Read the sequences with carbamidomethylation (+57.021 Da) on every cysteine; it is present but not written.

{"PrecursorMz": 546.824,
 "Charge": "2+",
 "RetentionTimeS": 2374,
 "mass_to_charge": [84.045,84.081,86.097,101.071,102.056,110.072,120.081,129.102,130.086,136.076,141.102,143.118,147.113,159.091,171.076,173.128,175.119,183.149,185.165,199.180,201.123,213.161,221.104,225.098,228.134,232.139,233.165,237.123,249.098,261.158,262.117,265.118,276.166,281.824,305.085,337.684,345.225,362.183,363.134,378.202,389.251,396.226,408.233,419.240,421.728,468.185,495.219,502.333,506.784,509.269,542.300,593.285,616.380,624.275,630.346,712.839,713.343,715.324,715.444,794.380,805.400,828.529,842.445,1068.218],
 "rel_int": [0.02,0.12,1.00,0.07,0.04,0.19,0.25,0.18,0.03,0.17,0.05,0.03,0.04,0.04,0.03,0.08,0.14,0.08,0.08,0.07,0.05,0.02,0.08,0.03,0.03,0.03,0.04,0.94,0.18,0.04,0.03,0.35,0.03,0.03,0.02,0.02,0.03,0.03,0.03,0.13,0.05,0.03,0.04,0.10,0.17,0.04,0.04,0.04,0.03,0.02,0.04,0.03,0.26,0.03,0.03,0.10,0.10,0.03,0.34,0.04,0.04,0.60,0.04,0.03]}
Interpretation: TYLVNLLTR
Probability: 0.99
Mods: none
Molecular formula: C50H85N13O14
Calculated monoisotopic mass: 1091.6339 Da
Intensity explained: 59%
Bonds covered: 7 of 8
Assigned peaks: {"86.097": "L/I immonium", "136.076": "Y immonium", "175.119": "y_1+", "185.165": "LV-CO internal", "213.161": "LV internal", "228.134": "NL internal", "237.123": "a_2+", "265.118": "b_2+", "276.166": "y_2+", "378.202": "b_3+", "389.251": "y_3+", "502.333": "y_4+", "616.380": "y_5+", "715.444": "y_6+", "828.529": "y_7+"}

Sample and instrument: The analysed material came from Homo sapiens. Sample conditions: run type: fraction series; strain: MHCC97H; material: cells; health: hepatocellular carcinoma; method: Q Exactive, data-dependent LC-MS/MS; fraction: fraction 18. Fragmentation mode: HCD.